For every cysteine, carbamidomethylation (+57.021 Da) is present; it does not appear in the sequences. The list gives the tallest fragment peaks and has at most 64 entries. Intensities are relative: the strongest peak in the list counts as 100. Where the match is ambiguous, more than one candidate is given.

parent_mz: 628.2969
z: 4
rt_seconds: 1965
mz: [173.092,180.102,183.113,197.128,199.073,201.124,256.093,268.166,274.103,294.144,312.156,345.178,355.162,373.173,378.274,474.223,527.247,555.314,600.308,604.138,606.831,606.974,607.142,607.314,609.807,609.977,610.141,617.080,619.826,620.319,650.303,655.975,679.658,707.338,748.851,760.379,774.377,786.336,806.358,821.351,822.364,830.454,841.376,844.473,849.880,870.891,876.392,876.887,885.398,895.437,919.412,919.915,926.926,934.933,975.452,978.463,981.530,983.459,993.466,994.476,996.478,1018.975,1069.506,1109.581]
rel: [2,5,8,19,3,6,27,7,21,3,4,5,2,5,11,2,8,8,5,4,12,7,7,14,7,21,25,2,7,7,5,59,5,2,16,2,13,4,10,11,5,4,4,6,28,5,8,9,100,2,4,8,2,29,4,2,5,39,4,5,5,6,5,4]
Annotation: 173.092 -> int TA, 183.113 -> int VT-H2O, 197.128 -> int PV, 201.124 -> int VT, 256.093 -> b3-H2O, 268.166 -> int APV, 274.103 -> b3, 345.178 -> a4, 355.162 -> b4-H2O, 373.173 -> b4, 474.223 -> b5, 527.247 -> b6-H2O, 655.975 -> y17+++, 679.658 -> y18+++, 748.851 -> y12++, 760.379 -> y6, 806.358 -> y13++, 849.880 -> y14++, 876.392 -> y15-H2O++, 876.887 -> y15-NH3++, 885.398 -> y15++, 934.933 -> y16++, 983.459 -> y17++, 1018.975 -> y18++, 1069.506 -> y19++
Best hit: GSEVTAPVASDSSYRNECPRAEK - 90%
Modified residues: only the fixed ones; Formula: C102H164N32O40S; Error: +3.2 ppm; Backbone bonds with an ion: 10 of 22; Protein: PHD finger protein 20-like protein 1 (PHF20L1, A8MW92); Position in protein: 480-502; Species: Homo sapiens; Observed mass: 2509.158 Da; Residues whose order the peaks leave open: G1-E3, S12-E17, C18-K23

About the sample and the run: In terms of species, the sample is from Homo sapiens. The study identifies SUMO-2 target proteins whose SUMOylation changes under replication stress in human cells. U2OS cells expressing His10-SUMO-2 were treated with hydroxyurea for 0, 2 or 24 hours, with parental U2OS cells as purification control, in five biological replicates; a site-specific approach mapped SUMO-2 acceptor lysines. Conditions of this sample: strain: U2OS; treatment: hydroxyurea; time: 24 h; extract: His10-SUMO-2 conjugate purification (denaturing). Digest: trypsin. For these spectra the fragmentation method was HCD.